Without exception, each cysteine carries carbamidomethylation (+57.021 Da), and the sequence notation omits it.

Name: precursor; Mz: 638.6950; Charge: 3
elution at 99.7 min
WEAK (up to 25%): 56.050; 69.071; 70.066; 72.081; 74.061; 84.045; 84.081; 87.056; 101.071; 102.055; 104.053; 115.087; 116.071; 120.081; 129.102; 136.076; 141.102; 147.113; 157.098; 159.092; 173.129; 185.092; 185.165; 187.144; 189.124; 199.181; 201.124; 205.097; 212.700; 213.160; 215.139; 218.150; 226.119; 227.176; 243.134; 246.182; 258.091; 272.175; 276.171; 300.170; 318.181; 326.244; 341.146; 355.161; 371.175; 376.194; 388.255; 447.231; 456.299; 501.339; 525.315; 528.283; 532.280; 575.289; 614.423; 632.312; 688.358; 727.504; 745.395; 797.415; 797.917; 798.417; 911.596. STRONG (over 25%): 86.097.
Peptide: FKPQDATTNPSLILAAVK
Confidence: 90%
Elemental formula: C87H144N22O26
Precursor mass error: +0.5 ppm
Cleavages seen: 8 of 17
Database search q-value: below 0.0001
Source protein: Transaldolase (CNAG_01984, J9VV89)
Residues: 28-45
Taxon: Cryptococcus neoformans
Order not fixed by the main ion series: F1-K2, P3-N9, P10-S11
Interpreted peaks: {"70.066": "immonium P", "72.081": "immonium V", "74.061": "y1(2+)", "84.045": "immonium Q-NH3", "84.081": "immonium K-NH3", "86.097": "immonium L/I", "87.056": "immonium N", "101.071": "immonium Q", "120.081": "immonium F", "129.102": "y1-H2O", "147.113": "y1", "157.098": "int. PS-CO", "173.129": "int. SL-CO", "185.092": "int. PS", "199.181": "int. LI-CO", "201.124": "int. SL", "226.119": "int. PQ", "227.176": "int. LI", "246.182": "y2", "276.171": "b2", "341.146": "int. PQD", "388.255": "y4", "456.299": "y9(2+)", "501.339": "y5", "614.423": "y6", "727.504": "y7", "911.596": "y9"}

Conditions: The sample derives from Cryptococcus neoformans VNI. The sample: strain: clinical isolate 2807 (VNI); material: cytoplasmic protein extract of yeast cells; medium: minimal medium. Peptides were generated by digestion with trypsin. Data acquired on Q Exactive HF.